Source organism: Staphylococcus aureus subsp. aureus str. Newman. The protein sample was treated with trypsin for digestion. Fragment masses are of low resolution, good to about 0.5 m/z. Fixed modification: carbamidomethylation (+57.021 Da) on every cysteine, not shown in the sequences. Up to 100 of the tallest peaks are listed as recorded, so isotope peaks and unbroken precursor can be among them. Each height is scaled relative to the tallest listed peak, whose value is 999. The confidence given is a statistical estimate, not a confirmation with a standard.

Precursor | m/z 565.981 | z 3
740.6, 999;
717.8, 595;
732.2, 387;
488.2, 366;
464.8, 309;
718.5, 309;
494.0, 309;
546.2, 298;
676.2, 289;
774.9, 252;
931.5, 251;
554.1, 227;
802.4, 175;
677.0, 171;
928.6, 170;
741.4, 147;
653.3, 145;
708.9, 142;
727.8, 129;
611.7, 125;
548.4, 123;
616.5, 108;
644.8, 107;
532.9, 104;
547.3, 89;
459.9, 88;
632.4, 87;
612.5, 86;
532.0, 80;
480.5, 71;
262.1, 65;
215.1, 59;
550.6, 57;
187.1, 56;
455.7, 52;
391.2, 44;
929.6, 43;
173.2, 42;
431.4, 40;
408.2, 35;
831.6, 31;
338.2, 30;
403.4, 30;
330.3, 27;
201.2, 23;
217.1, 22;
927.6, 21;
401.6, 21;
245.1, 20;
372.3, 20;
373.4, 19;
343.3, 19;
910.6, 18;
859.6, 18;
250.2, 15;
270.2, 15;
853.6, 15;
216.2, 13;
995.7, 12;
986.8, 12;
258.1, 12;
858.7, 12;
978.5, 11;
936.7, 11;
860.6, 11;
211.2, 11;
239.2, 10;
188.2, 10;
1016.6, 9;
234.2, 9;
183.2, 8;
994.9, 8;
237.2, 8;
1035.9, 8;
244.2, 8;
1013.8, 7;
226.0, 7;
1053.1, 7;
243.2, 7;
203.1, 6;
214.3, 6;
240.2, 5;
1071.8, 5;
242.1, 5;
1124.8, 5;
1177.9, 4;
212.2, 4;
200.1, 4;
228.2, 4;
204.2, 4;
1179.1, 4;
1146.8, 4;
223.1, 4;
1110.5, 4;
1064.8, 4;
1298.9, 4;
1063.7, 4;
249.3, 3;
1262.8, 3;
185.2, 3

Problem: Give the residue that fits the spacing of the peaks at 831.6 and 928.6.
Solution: The gap is 97.0, which matches proline (P), residue mass 97.1.

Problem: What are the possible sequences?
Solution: FNEQLK(+8)PLTADYLK(+8) [very high]

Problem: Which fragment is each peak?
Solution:
m/z 245.1: b2-NH3
m/z 262.1: b2
m/z 391.2: b3
m/z 431.4: y3
m/z 464.8: y8 2+
m/z 532.9: y9 2+
m/z 546.2: y4
m/z 547.3: y4 isotope
m/z 632.4: b5
m/z 653.3: y11 2+
m/z 708.9: y12-H2O 2+
m/z 717.8: y12 2+
m/z 718.5: y6
m/z 774.9: y13 2+
m/z 831.6: y7
m/z 928.6: y8
m/z 929.6: y8 isotope